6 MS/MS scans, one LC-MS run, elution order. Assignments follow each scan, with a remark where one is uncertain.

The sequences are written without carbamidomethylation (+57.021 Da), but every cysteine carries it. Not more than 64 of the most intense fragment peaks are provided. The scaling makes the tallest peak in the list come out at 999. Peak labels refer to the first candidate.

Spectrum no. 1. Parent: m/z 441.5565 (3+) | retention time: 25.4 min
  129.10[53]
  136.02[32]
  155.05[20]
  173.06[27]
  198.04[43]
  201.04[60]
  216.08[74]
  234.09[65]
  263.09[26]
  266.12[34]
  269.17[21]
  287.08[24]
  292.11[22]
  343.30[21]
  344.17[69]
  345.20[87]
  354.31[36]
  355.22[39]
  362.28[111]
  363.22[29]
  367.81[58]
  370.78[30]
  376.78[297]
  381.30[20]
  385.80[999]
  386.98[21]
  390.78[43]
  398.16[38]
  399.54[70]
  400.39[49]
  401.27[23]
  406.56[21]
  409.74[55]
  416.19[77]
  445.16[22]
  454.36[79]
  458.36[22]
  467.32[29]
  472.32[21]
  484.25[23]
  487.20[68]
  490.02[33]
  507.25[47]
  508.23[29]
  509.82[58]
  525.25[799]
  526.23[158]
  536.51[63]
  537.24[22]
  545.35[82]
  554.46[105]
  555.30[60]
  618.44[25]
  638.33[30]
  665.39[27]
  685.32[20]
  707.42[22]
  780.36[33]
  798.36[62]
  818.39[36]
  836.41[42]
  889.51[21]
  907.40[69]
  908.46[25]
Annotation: no ion series assigned
Suggested sequence: unassigned
Measured neutral mass: 1321.648 Da

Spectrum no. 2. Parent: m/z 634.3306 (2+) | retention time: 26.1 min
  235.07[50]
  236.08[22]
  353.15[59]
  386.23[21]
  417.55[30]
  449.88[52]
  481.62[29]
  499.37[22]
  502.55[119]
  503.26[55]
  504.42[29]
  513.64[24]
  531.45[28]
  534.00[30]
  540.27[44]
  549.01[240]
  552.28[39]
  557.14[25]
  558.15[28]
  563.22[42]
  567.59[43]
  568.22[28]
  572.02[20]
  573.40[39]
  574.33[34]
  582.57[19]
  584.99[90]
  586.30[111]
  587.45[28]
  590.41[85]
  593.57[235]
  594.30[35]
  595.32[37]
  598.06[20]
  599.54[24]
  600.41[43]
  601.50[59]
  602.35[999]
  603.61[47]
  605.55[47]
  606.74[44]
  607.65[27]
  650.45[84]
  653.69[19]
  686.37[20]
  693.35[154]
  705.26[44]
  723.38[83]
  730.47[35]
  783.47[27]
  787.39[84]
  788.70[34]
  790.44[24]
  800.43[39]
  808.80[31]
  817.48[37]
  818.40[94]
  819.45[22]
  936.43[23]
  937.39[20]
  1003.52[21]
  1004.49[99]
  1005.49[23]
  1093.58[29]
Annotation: [(563.22, "y4"), (650.45, "y5"), (787.39, "y6"), (353.15, "b3"), (705.26, "b6"), (818.40, "b7"), (1093.58, "b9"), (800.43, "b7-H2O"), (819.45, "b7 iso1")]
Suggested sequence: (-17.03)-QLQQHSLM(+15.99)KR
Match confidence: probable
Modified residues: cyclisation to pyroglutamate on the N-terminus and oxidation on M8 | Measured neutral mass: 1266.647 Da

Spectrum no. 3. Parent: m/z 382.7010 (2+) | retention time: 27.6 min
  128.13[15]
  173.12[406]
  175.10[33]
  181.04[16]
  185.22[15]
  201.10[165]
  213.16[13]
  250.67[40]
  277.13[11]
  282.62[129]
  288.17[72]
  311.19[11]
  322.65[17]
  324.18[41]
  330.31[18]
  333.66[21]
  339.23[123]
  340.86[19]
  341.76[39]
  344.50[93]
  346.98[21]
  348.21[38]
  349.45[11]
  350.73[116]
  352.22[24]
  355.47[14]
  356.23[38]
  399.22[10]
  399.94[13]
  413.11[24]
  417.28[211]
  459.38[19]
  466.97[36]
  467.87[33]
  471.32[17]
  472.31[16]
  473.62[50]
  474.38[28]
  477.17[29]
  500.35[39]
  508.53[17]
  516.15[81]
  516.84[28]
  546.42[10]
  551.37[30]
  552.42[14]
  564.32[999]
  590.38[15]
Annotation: [(417.28, "y4"), (564.32, "y5"), (282.62, "y5 2+"), (339.23, "y6 2+"), (201.10, "b2"), (348.21, "b3"), (173.12, "a2")]
Suggested sequence: SLM(+15.99)AQAK
Match confidence: possible
Measured neutral mass: 763.387 Da

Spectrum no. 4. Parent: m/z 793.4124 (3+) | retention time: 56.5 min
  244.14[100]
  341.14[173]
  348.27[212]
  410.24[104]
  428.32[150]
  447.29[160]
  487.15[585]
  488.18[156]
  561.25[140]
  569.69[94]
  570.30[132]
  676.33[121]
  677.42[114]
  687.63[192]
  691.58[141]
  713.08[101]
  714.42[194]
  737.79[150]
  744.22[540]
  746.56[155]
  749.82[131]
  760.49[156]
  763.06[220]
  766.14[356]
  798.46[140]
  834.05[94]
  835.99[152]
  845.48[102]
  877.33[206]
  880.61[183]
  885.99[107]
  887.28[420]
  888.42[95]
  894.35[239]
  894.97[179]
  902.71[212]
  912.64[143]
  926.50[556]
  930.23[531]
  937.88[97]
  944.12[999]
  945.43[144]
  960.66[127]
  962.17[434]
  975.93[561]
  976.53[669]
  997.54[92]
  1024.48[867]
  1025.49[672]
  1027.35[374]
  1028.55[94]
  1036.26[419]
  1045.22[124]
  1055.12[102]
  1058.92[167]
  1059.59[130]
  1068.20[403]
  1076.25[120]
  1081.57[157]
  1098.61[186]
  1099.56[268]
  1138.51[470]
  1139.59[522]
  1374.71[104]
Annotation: no ion series assigned
Suggested sequence: not identified
Measured neutral mass: 2377.215 Da

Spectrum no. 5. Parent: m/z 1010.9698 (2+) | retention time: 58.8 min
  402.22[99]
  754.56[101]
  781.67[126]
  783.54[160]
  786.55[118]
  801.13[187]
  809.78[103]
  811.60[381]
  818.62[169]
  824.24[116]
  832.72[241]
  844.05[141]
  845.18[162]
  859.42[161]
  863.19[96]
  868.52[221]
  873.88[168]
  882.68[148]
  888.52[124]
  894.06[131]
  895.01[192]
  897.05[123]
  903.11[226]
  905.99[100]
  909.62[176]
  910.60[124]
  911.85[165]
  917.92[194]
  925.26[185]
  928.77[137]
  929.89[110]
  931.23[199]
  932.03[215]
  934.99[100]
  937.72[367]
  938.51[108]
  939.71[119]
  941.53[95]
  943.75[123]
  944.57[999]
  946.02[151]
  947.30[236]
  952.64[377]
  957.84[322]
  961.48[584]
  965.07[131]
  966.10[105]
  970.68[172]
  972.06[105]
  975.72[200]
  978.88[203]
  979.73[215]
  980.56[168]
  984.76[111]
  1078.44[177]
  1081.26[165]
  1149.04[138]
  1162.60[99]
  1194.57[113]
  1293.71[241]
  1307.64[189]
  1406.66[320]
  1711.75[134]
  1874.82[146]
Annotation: no ion series assigned
Suggested sequence: unidentified
Measured neutral mass: 2019.925 Da

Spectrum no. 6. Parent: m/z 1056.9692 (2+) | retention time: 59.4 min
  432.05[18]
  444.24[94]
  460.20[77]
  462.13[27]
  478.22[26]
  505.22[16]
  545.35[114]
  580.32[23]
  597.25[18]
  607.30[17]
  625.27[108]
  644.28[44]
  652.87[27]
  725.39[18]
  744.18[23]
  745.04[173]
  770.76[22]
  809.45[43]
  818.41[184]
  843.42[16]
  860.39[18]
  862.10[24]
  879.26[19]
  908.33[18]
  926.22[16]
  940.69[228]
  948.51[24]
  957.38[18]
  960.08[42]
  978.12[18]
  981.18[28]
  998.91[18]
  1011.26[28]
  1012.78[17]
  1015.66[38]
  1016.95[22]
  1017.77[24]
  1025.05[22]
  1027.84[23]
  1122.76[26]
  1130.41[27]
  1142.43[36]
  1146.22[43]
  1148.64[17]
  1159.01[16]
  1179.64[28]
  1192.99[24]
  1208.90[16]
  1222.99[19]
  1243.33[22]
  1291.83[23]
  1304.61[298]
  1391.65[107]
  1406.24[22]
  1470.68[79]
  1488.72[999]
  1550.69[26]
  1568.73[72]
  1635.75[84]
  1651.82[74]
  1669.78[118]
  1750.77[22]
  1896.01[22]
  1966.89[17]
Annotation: no ion series assigned
Suggested sequence: no reliable match
Measured neutral mass: 2111.924 Da

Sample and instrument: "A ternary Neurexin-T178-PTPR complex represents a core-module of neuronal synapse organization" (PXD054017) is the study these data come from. Species in the dataset: Mus musculus and Rattus norvegicus. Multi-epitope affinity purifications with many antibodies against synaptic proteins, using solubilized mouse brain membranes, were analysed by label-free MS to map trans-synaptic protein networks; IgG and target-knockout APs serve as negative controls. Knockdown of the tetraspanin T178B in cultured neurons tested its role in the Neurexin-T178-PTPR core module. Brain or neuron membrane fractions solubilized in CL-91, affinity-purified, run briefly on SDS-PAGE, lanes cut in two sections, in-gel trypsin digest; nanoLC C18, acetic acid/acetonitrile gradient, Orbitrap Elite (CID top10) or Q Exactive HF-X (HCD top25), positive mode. Peptides were generated by digestion with trypsin. MS2 fragmentation method: CID. MS2 resolution: low (0.5 m/z tolerance).